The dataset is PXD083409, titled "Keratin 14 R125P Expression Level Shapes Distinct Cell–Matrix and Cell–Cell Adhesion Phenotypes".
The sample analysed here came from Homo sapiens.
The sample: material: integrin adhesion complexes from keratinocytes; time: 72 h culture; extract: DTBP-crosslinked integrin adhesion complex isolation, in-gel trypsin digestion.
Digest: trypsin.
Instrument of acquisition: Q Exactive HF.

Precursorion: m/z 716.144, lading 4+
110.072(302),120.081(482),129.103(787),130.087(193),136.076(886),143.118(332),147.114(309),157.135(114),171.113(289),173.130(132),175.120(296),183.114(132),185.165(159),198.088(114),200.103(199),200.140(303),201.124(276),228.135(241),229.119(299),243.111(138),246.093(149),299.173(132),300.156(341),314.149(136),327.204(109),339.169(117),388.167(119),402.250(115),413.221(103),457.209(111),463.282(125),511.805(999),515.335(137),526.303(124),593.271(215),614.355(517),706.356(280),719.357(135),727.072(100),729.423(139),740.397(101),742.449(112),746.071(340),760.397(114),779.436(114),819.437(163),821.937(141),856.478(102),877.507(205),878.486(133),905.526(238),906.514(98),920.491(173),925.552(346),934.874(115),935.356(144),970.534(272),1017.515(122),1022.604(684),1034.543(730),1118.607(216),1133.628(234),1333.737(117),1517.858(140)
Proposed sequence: VAQNLVGPDNVHVALSLVEYKPELQK isolated at M+1
Confidence: 0.60
Also possible: VAQNLVGPDN[Deamidated]VHVALSLVEYKPELQK 0.20
Either deamidation, or the instrument picked a heavier isotope.
Measured neutral mass: 2860.547 Da (M+1 peak)
Assignments for the first candidate:
* 110.072 = immonium H
* 129.103 = y(1)-H2O
* 130.087 = y(1)-NH3
* 136.076 = immonium Y
* 143.118 = a(2)
* 147.114 = y(1)
* 171.113 = b(2)
* 299.173 = b(3)
* 314.149 = internal-AQN
* 327.204 = internal-NLV
* 413.221 = b(4)
* 526.303 = b(5)
* 614.355 = y(5)
* 727.072 = y(19)+++
* 742.449 = y(6)
* 746.071 = y(20)+++
* 779.436 = b(8)
* 877.507 = y(15)++
* 905.526 = y(7)
* 1017.515 = y(8)-NH3
* 1034.543 = y(8)
* 1118.607 = y(20)++
* 1133.628 = y(9)
* 1333.737 = y(11)
* 1517.858 = y(13)